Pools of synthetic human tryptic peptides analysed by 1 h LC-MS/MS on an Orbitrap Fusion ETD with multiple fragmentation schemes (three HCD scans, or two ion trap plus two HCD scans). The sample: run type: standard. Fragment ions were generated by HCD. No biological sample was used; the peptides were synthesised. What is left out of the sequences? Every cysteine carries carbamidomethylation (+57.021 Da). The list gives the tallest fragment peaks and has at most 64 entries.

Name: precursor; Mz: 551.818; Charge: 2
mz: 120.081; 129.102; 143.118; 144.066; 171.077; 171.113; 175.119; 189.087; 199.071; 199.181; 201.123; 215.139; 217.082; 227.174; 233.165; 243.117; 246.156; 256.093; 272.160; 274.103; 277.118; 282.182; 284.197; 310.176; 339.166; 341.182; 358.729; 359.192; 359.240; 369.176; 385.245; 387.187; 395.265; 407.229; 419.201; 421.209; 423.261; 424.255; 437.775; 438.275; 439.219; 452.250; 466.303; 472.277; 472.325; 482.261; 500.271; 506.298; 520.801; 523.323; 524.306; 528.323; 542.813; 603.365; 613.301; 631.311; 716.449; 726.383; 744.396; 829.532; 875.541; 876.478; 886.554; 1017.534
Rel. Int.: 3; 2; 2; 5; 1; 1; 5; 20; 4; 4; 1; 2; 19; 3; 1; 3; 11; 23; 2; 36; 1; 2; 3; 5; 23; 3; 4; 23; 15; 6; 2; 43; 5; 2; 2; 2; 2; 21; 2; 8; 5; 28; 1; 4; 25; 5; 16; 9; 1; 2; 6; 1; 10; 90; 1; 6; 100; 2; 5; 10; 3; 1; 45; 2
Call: DTGLIMLIAR, probability 99%
Modified residues: none
Chemical formula: C48H87N13O14S
Theoretical neutral mass: 1101.6216 Da
Share of listed intensity explained: 78%
Cleavages seen: 8 of 9
Observed mass: 1101.621 Da
Stretches of unproven order: D1-T2
What each peak is:
y(6): 716.449
y(5): 603.365
y(8): 886.554
b(4): 387.187
b(3): 274.103
y(4): 472.325
b(3)-H2O: 256.093
a(4): 359.192
a(2): 189.087
b(2): 217.082
b(5): 500.271
y(3): 359.240
y(2): 246.156
precursor-H2O^2: 542.813
y(7): 829.532
b(4)-H2O: 369.176
b(6): 631.311
y(1): 175.119
b(7): 744.396
b(5)-H2O: 482.261
a(5): 472.277
y(6)^2: 358.729
b(2)-H2O: 199.071
internal-LI-CO: 199.181
internal-LI: 227.174
internal-GLI: 284.197
internal-TGL: 272.160
internal-TGLI: 385.245
internal-GL-CO: 143.118
b(7)-H2O: 726.383
internal-GL: 171.113
b(6)-H2O: 613.301